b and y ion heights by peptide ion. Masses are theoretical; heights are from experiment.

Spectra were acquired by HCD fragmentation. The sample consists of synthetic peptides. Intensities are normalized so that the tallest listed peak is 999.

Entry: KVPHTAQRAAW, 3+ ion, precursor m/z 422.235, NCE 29
205.097 220 y1
228.171 50 b2
231.645 150 b4++
276.134 60 y2
282.169 100 b5++
316.169 20 y5++
317.687 20 b6++
325.223 10 b3
351.688 20 y6++
402.212 80 y7++
470.741 470 y8++
495.286 20 b9++
503.272 80 y4
519.267 999 y9++
530.804 70 b10++
568.802 230 y10++
631.331 300 y5
702.368 390 y6
803.416 380 y7
940.475 50 y8

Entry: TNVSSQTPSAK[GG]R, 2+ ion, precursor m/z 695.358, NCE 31
175.119 100 y1
216.098 999 b2
315.166 320 b3
402.198 110 b4
417.257 40 y2
587.812 40 y10++
617.289 40 b6
672.379 809 y5
718.337 70 b7
773.426 250 y6
901.485 100 y7
988.517 160 y8
1075.549 280 y9
1174.617 50 y10

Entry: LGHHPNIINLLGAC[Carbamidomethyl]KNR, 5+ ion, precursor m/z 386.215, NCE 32
171.113 60 b2
175.119 140 y1
289.147 290 y4++
308.172 80 b3
324.666 190 y5++
328.667 350 b6++
353.177 999 y6++
385.209 460 b7++
409.719 250 y7++
417.257 340 y3
441.751 140 b8++
445.231 200 b4
466.261 10 y8++
498.772 210 b9++
523.282 10 y9++
542.283 20 b5
555.314 20 b10++
577.287 420 y4
648.325 60 y5
656.326 200 b6
705.346 200 y6
769.410 260 b7
818.430 40 y7
882.494 50 b8
996.537 80 b9

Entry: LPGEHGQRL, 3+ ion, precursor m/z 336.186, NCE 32
132.102 30 y1
288.203 50 y2
305.675 639 y5++
370.196 50 y6++
398.707 430 y7++
416.262 80 y3
438.228 80 b8++
447.233 380 y8++
473.283 999 y4
610.342 539 y5
739.385 140 y6
796.406 529 y7

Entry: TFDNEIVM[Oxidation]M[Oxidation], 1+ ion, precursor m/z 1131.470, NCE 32
166.053 130 y1
249.123 160 b2
313.089 999 y2
364.150 140 b3
412.157 370 y3
478.193 170 b4
525.241 50 y4
607.236 629 b5
720.320 120 b6
819.388 50 b7

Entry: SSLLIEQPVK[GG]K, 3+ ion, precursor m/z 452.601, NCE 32
147.113 140 y1
175.071 140 b2
288.155 250 b3
293.190 150 y4++
357.219 20 y5++
389.251 420 y2
401.239 230 b4
488.319 130 y3
514.324 70 b5
585.372 999 y4
713.430 50 y5
842.473 160 y6
955.557 70 y7

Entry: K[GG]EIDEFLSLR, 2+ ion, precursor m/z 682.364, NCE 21
175.119 140 y1
288.203 80 y2
372.188 549 b2
375.235 360 y3
485.272 440 b3
488.319 130 y4
600.299 250 b4
635.388 190 y5
729.341 180 b5
764.430 230 y6
876.410 140 b6
879.457 639 y7
989.494 280 b7
992.541 999 y8
1076.526 70 b8
1121.584 120 y9
1189.610 100 b9